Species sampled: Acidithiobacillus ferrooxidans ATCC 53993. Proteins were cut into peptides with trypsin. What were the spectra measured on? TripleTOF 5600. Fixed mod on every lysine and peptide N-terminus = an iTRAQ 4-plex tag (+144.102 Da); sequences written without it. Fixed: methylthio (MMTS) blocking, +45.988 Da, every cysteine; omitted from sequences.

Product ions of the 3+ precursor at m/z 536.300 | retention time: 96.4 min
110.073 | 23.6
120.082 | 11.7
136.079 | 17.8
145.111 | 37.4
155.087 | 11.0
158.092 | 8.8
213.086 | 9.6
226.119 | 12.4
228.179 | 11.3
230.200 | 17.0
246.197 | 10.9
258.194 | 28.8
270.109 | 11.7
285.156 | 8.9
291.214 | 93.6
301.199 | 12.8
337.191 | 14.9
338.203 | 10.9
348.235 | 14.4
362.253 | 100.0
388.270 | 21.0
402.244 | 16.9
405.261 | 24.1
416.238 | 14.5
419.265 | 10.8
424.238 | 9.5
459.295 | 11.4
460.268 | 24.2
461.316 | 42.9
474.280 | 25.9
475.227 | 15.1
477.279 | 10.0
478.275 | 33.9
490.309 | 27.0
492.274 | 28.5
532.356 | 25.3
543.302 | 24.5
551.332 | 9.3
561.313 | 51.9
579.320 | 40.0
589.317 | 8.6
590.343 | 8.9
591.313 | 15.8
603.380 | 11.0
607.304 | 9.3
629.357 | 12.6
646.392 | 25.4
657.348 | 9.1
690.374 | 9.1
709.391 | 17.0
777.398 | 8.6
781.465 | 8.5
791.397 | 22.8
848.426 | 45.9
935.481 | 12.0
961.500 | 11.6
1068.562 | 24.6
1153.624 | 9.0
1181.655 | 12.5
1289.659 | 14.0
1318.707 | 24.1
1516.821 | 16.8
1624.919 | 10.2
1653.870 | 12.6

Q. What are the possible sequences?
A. LFSSPDGLNAVAK [99%]

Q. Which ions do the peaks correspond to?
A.
120.082  immonium F
213.086  PD internal
230.200  a1
258.194  b1
270.109  PDG internal
285.156  GLN internal
291.214  y1
362.253  y2
405.261  b2
461.316  y3
474.280  b3-H2O
532.356  y4
551.332  a4
561.313  b4-H2O
579.320  b4
646.392  y5
791.397  b6
848.426  b7
961.500  b8

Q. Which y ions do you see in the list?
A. y1, y2, y3, y4 and y5.

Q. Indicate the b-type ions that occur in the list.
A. b1, b2, b4, b6, b7 and b8.

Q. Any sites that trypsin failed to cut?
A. It has none.